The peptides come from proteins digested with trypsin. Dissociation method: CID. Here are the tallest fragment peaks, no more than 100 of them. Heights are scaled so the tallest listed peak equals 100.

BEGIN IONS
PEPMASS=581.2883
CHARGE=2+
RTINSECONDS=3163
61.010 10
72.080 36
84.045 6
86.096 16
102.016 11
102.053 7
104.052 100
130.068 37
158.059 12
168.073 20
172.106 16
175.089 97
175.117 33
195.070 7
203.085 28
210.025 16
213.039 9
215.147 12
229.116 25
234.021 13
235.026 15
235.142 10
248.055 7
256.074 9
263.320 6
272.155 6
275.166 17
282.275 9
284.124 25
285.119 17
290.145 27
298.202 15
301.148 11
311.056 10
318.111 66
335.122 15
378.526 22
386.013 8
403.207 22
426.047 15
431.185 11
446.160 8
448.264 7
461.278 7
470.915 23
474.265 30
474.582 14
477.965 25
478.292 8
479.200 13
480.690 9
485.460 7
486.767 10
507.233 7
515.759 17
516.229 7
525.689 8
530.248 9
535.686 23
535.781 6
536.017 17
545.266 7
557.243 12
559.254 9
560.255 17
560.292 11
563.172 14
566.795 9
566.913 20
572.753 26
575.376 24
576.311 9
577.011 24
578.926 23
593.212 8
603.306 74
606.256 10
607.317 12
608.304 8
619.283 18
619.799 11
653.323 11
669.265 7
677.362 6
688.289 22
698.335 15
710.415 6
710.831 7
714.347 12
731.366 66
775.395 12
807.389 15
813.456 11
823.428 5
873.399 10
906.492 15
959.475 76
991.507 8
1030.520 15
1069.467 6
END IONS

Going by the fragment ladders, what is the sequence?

In neutral form, the 2+ precursor at m/z 581.2883 has a mass of 1160.562 Da.

For the y series, read from the C-terminus and start from water plus a proton (19.018):
y1 175.117: +156.099 = R
y2 290.145: +115.028 = D
y4 474.265: +184.120 = a gap that could be A + L/I
y5 603.306: +129.041 = E
y6 731.366: +128.060 = Q
y8 959.475: +228.109 = a gap that could be D + L/I, or E + V, or M + P
y9 1030.520: +71.045 = A
Intact peptide (MH+) less the final y ion: 131.05 = M

b ladder as read from the N-terminus, with a proton (1.007) as the base:
b2 203.085: +202.078 = a gap that could be A + M, or D + S, or T + T
b3 318.111: +115.026 = D
b5 559.254: +241.143 = a gap that could be L/I + Q
b6 688.289: +129.035 = E

b 318.111 plus y 731.366 differs from the neutral mass plus two protons by 113.10 = L/I

Partial sequence: MADLQE<gap 184.120>DR. I and L are not distinguished.

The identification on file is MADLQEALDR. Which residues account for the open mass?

184.120 Da is AL, whose residues add up to 184.121.
Whole peptide: calculated 1160.550 Da, measured 1160.562.

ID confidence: good
Fragment assignments:
mz,ion
84.045,immonium E-H2O
86.096,immonium L/I
102.053,immonium E
104.052,immonium M
175.089,a2
175.117,y1
203.085,b2
290.145,y2
318.111,b3
474.265,y4
515.759,y9 2+
559.254,b5
603.306,y5
688.289,b6
714.347,y6-NH3
731.366,y6
959.475,y8
1030.520,y9